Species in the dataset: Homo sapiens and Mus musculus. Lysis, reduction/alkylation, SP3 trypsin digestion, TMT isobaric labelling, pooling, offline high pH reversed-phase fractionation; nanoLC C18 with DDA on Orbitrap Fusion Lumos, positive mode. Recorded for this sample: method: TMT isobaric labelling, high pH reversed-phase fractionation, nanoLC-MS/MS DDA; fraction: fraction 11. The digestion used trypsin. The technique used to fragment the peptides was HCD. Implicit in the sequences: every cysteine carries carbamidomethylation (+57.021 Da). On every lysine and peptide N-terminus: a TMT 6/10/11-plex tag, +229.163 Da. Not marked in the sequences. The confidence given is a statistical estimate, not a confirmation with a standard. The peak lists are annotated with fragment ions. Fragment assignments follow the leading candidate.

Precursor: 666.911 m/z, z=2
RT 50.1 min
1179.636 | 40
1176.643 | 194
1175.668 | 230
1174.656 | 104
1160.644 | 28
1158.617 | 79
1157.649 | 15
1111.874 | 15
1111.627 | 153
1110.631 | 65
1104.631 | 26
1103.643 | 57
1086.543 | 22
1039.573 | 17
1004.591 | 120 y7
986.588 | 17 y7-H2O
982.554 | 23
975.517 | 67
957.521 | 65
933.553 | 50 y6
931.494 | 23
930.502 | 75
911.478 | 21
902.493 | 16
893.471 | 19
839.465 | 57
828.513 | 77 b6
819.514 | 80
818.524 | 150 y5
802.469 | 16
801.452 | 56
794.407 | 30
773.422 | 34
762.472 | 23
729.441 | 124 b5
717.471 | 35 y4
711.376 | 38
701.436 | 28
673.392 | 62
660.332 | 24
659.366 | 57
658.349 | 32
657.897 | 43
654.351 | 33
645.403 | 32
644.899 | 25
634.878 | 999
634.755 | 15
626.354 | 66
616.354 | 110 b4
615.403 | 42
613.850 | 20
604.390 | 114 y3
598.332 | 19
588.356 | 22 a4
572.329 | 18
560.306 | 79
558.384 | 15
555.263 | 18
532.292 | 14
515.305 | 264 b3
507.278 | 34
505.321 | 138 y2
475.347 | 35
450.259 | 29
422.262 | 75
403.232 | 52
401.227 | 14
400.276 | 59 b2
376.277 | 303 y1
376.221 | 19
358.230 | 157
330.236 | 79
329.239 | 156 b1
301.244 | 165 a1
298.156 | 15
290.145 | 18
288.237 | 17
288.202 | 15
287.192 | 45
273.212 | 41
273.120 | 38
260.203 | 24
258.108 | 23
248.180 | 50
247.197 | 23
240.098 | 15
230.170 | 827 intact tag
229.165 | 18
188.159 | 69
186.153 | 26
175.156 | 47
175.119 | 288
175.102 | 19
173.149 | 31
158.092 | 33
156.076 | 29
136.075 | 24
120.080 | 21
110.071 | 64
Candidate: VADTIVEK
Confidence in the match: high
Mods: only the fixed ones; Formula: C54[13C]8H107N11[15N]2O18; Calculated mass: 1331.8066 Da; Backbone bonds with an ion: 7 of 7; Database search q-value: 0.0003; From protein: Cytoplasmic dynein 2 heavy chain 1 (Dync2h1, Q45VK7); Residues: 1236-1243; Protein's organism: Mus musculus; Observed mass: 1331.807 Da; Residues whose order the peaks leave open: none